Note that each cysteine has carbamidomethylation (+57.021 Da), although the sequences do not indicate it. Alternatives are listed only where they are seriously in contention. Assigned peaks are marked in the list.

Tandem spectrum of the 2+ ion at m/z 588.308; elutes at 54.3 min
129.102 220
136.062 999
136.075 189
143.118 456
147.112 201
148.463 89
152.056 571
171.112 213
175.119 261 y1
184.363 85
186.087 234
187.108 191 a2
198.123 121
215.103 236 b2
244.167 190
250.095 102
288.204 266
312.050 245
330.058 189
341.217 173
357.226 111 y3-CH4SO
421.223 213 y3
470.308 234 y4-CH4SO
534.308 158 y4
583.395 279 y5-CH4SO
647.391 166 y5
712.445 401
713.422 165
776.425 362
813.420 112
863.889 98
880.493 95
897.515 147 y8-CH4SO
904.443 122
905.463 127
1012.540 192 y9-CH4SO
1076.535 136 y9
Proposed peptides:
1. VDGQELLVM(+15.99)R: almost certain, 99%
Bond coverage: 6 of 9; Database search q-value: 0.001; From protein: Co-chaperonin GroES (groES, Q1LQS5); Measured neutral mass: 1174.601 Da; Residues the ladder does not order: G3-E5, V8-M9

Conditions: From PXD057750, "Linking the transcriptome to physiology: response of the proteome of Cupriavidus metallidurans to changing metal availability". organism=Cupriavidus metallidurans CH34. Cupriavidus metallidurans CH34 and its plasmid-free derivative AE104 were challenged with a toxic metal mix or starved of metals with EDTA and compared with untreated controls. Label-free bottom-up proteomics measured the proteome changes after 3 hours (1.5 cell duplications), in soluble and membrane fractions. Sample details: medium: Tris-buffered mineral salt medium with sodium gluconate. Enzymatic digestion was performed using trypsin. Instrument: Orbitrap Exploris 480 (fragmentation by HCD).